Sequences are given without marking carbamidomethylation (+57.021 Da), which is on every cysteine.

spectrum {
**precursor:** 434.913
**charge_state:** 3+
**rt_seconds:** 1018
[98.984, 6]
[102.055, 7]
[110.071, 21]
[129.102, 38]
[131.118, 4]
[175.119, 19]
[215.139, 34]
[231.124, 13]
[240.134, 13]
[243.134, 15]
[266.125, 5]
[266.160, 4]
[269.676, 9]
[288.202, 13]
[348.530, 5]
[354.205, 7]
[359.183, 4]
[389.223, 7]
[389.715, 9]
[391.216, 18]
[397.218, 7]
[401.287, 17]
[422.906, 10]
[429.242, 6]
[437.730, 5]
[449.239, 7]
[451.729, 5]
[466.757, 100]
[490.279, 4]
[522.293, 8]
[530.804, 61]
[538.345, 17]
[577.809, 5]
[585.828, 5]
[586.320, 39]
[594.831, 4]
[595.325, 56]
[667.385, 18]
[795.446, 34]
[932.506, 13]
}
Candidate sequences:
1) IQ(+0.98)KHQEHILR	high, 98%
Explained intensity: 80%; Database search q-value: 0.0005; From protein: Transcription intermediary factor 1-beta (TRIM28, Q13263); Protein positions: 338-347; Organism: Homo sapiens; Order taken from the database: none
Identified fragments: 175.119 = y1 +R; 288.202 = y2 +L; 401.287 = y3 +I; 538.345 = y4 +H; 269.676 = y4 2+; 667.385 = y5 +E; 795.446 = y6 +Q; 932.506 = y7 +H; 466.757 = y7 2+; 530.804 = y8 2+ +K; 595.325 = y9 2+ +Q(+0.98); 397.218 = y9 3+; 243.134 = b2 +IQ(+0.98); 451.729 = b7 2+; 389.223 = y6-H2O 2+; 389.715 = y6-NH3 2+; 522.293 = y8-NH3 2+; 586.320 = y9-H2O 2+; 354.205 = b3-NH3; 490.279 = b4-H2O; 215.139 = a2; 429.242 = precursor-NH3 3+; 266.125 = int HQ; 266.160 = int KH; 102.055 = imm. E; 110.071 = imm. H

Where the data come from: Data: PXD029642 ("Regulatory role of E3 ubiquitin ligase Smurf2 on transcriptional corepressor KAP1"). Species sampled: Homo sapiens. Conditions of this sample: strain: HEK293T; material: cells; genotype: FLAG-KAP1 overexpression. Peptides were produced with trypsin as the protease. The peptide ions were fragmented by HCD; the mass spectrometer was Q Exactive.